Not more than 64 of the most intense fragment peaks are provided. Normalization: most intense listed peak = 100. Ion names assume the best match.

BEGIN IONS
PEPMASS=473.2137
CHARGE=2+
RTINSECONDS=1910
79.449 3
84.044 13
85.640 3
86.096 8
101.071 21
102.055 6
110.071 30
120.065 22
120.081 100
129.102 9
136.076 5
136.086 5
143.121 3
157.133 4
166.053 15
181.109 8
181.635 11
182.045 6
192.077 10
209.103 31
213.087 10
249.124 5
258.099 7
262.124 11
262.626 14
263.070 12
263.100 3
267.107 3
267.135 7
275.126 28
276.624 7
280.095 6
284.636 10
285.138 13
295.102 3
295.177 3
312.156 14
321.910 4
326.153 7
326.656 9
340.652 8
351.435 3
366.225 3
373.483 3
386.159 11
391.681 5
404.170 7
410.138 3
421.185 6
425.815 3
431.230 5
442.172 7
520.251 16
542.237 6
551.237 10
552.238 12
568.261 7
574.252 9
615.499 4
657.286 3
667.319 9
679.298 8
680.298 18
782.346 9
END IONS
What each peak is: immonium E-H2O (84.044) | immonium Q (101.071) | y1-H2O (102.055) | immonium H (110.071) | y1 (120.065) | immonium F (120.081) | y2-H2O (249.124) | y2 (267.135) | b2 (275.126) | b3-H2O (386.159) | b3 (404.170) | int. HEFQ (542.237) | b4 (551.237) | b5 (679.298)
Interpretation: HHEFQFT [very likely, 95%]
Chemical formula: C44H56N12O12; Monoisotopic mass: 944.4141 Da; Explained intensity: 41%; Backbone bonds with an ion: 5 of 6; Precursor neutral mass: 944.413 Da; Order not fixed by the main ion series: none

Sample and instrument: The analysed material came from Arabidopsis thaliana. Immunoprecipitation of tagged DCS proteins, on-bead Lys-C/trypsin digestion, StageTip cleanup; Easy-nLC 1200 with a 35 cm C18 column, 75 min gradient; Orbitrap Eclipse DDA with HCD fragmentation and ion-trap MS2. Sample details: genotype: DCS1 overexpression (YFP tag); treatment: immunoprecipitation bait DCS1 (YFP tag). Protease used: trypsin. Fragment ions were generated by HCD.